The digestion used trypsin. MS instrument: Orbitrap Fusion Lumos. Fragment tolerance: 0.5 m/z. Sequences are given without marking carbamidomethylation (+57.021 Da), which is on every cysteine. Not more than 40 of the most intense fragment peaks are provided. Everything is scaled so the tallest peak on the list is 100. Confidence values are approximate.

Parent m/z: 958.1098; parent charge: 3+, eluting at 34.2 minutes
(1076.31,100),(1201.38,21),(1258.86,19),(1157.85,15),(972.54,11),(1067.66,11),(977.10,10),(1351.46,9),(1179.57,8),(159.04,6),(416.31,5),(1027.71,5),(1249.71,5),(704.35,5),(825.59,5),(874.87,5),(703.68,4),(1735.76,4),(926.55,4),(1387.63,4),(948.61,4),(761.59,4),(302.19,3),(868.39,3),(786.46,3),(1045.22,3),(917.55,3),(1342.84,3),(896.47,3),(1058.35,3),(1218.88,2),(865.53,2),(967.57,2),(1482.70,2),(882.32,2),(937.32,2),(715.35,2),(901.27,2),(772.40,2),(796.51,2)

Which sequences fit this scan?
1. VAWDSYPTGFVQDRYDGEASPDQLR, secure, 99%

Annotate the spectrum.
416.31  y3
715.35  y6
786.46  y7
972.54  y9
761.59  y13^2
825.59  y14^2
874.87  y15^2
948.61  y16^2
977.10  y17^2
1027.71  y18^2
1076.31  y19^2
1157.85  y20^2
772.40  y20^3
1201.38  y21^2
1258.86  y22^2
1351.46  y23^2
1249.71  y22-H2O^2
1342.84  y23-H2O^2
159.04  Imm-W

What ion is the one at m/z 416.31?
The ion y3 gives the peak at m/z 416.31; it corresponds to the last 3 residues (QLR), charge 1+.

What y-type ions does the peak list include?
y3, y6, y7, y9, y13, y14, y15, y16, y17, y18, y19, y20, y21, y22 and y23.